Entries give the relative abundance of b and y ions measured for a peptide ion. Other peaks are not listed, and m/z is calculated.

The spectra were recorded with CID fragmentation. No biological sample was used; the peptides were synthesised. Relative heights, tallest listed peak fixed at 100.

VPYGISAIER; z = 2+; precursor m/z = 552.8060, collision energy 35
197.13; 3 (b2)
304.16; 1 (y2)
360.19; 3 (b3)
417.21; 5 (b4)
454.75; 6 (y8++)
488.28; 5 (y4)
503.27; 100 (y9++)
530.30; 6 (b5)
575.31; 26 (y5)
688.37; 7 (b7)
745.42; 28 (y7)
908.48; 25 (y8)
930.49; 1 (b9)
1005.54; 3 (y9)

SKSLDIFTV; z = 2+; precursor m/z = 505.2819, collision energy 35
216.13; 13 (b2)
219.13; 30 (y2)
303.17; 2 (b3)
366.20; 74 (y3)
396.22; 5 (b7++)
416.25; 29 (b4)
446.74; 65 (b8++)
461.77; 17 (y8++)
479.29; 17 (y4)
531.28; 27 (b5)
594.31; 23 (y5)
644.36; 100 (b6)
707.40; 1 (y6)
791.43; 57 (b7)
794.43; 18 (y7)
892.48; 47 (b8)

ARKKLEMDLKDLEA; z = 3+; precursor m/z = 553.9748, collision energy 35
219.10; 2 (y2)
228.15; 5 (b2)
242.67; 6 (b4++)
299.21; 6 (b5++)
332.18; 4 (y3)
344.70; 2 (y6++)
356.24; 5 (b3)
363.73; 20 (b6++)
402.21; 2 (y7++)
429.25; 28 (b7++)
447.21; 2 (y4)
467.73; 6 (y8++)
484.34; 17 (b4)
486.77; 47 (b8++)
532.25; 11 (y9++)
543.31; 24 (b9++)
575.30; 7 (y5)
588.79; 1 (y10++)
597.42; 10 (b5)
607.36; 25 (b10++)
652.84; 8 (y11++)
664.87; 39 (b11++)
688.39; 24 (y6)
721.41; 100 (b12++)
726.46; 10 (b6)
785.93; 71 (b13++)
794.94; 4 (y13++)
803.41; 13 (y7)
857.50; 4 (b7)
934.46; 10 (y8)
972.53; 2 (b8)
1085.61; 1 (b9)

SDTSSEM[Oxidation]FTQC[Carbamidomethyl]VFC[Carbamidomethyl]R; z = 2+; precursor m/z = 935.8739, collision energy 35
304.11; 1 (b3)
335.15; 25 (y2)
391.15; 3 (b4)
478.18; 3 (b5)
482.22; 92 (y3)
581.29; 30 (y4)
607.22; 7 (b6)
632.77; 3 (y9++)
697.29; 4 (y10++)
740.80; 9 (y11++)
741.32; 100 (y5)
754.26; 13 (b7)
784.32; 21 (y12++)
834.84; 41 (y13++)
869.38; 62 (y6)
892.36; 13 (y14++)
901.32; 24 (b8)
970.42; 74 (y7)
1002.37; 16 (b9)
1117.49; 58 (y8)
1130.43; 34 (b10)
1264.53; 46 (y9)
1290.46; 13 (b11)
1389.53; 45 (b12)
1393.57; 18 (y10)
1480.60; 14 (y11)
1536.60; 22 (b13)
1567.63; 2 (y12)
1696.63; 12 (b14)